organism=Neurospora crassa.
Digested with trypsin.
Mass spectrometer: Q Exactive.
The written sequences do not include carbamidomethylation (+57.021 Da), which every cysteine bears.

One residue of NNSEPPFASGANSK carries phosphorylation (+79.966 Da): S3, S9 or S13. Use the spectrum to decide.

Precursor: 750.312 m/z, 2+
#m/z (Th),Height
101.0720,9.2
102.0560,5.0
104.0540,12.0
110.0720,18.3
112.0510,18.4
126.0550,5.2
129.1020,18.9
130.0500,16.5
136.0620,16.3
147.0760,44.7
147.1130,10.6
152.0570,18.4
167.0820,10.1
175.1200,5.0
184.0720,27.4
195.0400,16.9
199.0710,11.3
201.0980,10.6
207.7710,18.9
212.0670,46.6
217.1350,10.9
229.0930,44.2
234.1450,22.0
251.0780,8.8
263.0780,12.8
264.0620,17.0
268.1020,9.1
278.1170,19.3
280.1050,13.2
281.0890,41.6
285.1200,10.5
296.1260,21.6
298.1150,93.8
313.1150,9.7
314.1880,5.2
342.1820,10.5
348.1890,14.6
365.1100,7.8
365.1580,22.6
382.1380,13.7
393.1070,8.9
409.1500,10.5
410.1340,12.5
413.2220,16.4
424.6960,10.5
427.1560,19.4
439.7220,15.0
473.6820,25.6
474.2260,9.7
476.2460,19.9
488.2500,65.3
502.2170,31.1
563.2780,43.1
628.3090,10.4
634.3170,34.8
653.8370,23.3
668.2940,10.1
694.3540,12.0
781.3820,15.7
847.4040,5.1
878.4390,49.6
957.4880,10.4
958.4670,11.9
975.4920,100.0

So it is S3: NNS(ph)EPPFASGANSK. S3, not S9, is consistent with y10++ at 488.2500, y9 at 878.4390 and y10 at 975.4920. Fits S3, not S13: y10++ at 488.2500, y9 at 878.4390 and y10 at 975.4920.

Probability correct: 99%
What each peak is: 102.0560 Imm-E, 129.1020 y1-H2O, 147.1130 y1, 201.0980 a2, 212.0670 b2-NH3, 229.0930 b2, 234.1450 y2, 298.1150 b3-H3PO4, 342.1820 PPF internal, 348.1890 y3, 413.2220 PPFA internal, 427.1560 b4-H3PO4, 439.7220 y9++, 476.2460 y5, 488.2500 y10++, 563.2780 y6, 634.3170 y7, 781.3820 y8, 878.4390 y9, 957.4880 y10-H2O, 958.4670 y10-NH3, 975.4920 y10